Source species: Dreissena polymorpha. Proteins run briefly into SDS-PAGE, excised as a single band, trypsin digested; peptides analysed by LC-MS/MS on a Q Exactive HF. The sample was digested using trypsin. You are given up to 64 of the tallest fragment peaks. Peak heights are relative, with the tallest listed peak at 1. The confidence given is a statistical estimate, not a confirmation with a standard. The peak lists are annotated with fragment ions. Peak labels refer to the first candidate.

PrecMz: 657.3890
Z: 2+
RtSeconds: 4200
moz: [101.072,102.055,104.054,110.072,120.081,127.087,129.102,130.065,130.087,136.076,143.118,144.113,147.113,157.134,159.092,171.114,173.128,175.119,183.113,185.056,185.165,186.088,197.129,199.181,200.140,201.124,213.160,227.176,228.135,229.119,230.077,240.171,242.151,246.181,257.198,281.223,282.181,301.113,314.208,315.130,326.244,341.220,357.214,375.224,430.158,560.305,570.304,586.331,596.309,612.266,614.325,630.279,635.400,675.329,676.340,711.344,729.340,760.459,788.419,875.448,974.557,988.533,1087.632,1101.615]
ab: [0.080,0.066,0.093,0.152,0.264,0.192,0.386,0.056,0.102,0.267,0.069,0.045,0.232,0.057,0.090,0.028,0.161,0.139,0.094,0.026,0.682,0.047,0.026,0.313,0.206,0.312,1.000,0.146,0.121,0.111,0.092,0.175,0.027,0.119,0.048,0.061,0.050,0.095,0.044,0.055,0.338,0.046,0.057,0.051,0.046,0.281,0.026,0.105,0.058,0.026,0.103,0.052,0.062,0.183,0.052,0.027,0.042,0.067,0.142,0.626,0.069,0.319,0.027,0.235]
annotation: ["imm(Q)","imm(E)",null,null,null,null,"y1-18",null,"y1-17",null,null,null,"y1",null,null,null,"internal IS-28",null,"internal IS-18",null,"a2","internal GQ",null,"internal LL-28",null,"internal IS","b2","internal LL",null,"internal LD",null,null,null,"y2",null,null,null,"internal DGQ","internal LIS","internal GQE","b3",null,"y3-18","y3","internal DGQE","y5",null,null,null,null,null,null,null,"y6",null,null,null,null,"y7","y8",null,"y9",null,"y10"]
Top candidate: VLLISLDGQEVK
Conf.: firm, 99%
Elemental formula: C59H104N14O19; Share of listed intensity explained: 67%; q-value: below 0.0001; Source protein: Phosphotransferase (DPMN_066707, A0A9D3YXX0); Location: 126-137; Species: Dreissena polymorpha; Precursor neutral mass: 1312.763 Da; Residues whose order the peaks leave open: V1-L2, G8-Q9